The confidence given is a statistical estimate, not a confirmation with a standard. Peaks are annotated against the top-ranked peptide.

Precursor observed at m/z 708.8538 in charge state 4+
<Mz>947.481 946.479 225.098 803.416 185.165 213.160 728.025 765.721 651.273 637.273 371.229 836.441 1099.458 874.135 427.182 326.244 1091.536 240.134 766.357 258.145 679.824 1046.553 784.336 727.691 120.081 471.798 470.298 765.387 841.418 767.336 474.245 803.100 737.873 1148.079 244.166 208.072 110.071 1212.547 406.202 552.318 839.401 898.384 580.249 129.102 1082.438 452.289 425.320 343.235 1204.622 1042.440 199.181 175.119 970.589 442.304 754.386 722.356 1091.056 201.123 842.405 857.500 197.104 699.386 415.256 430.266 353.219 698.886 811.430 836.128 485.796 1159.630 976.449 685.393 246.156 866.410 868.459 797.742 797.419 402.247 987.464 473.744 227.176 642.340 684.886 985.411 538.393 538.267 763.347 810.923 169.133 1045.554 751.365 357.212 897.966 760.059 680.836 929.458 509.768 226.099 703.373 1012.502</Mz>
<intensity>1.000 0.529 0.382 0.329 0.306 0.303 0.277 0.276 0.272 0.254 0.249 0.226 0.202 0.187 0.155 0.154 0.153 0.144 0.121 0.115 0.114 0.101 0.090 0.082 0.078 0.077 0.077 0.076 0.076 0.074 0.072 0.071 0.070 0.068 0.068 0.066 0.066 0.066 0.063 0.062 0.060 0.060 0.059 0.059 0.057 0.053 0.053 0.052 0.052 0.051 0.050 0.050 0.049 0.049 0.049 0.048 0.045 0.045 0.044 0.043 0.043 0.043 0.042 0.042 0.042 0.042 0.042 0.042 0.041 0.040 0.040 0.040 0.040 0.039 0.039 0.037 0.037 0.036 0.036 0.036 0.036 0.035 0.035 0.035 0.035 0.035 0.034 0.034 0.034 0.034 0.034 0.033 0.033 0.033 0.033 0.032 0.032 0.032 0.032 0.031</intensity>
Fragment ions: 244.166 -> y2 | 430.266 -> y4 | 839.401 -> y7 | 976.449 -> y8 | 538.267 -> y9 2+ | 679.824 -> y12 2+ | 201.123 -> b2 | 685.393 -> b6 | 509.768 -> b9 2+ | 737.873 -> b13 2+ | 129.102 -> y1-H2O | 110.071 -> H immonium | 120.081 -> F immonium
Best candidate: VTAREKGEFIEVDPADVHYMDVSPK
Estimated confidence: 90%
Modified residues: none | Chemical formula: C125H194N32O41S | Precursor mass error: +2.2 ppm | Backbone bonds with an ion: 9 of 24 | Order taken from the database: V1-T2, A3-K6, G7-F9, I10-D13, P14-D16, Y19-D21, V22-S23, P24-K25

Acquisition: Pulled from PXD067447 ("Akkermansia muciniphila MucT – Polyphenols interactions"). Sample source (organism): Akkermansia muciniphila ATCC BAA-835. Conditions of this sample: strain: MucT (ATCC BAA-835); material: cells; medium: basal medium; treatment: vehicle control; time: 21 h. Cleavage enzyme: trypsin. Tandem mass spectra were obtained on Orbitrap Exploris 480 by means of HCD fragmentation.